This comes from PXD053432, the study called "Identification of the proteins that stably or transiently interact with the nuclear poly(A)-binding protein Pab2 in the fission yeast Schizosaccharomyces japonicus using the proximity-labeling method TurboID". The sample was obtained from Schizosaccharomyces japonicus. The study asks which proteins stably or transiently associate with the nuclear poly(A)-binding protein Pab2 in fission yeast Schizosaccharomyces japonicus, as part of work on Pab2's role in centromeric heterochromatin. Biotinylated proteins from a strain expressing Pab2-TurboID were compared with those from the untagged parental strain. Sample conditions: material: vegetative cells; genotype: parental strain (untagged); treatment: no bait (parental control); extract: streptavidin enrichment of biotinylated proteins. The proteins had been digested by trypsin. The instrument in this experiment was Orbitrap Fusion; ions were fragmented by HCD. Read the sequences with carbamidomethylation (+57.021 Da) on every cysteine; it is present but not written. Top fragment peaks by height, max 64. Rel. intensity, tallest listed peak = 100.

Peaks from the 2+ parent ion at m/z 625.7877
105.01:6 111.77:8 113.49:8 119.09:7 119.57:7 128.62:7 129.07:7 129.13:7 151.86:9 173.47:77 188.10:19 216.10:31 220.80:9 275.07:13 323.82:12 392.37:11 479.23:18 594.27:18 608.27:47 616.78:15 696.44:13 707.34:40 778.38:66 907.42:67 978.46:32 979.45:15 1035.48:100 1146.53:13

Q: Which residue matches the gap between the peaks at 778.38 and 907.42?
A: The gap comes to 129.04. The residue that fits is glutamate (E), residue mass 129.04.

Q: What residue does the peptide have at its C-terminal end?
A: Lysine, written K.

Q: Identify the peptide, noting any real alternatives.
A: NTGAEAVETACK, 0.99

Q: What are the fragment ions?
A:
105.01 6 ?
111.77 8 ?
113.49 8 ?
119.09 7 ?
119.57 7 ?
128.62 7 ?
129.07 7 int. GA
129.13 7 ?
151.86 9 ?
173.47 77 ?
188.10 19 a2
216.10 31 b2
220.80 9 ?
275.07 13 ?
323.82 12 ?
392.37 11 ?
479.23 18 y4
594.27 18 ?
608.27 47 y5
616.78 15 parent-18^2+
696.44 13 ?
707.34 40 y6
778.38 66 y7
907.42 67 y8
978.46 32 y9
979.45 15 ?
1035.48 100 y10
1146.53 13 ?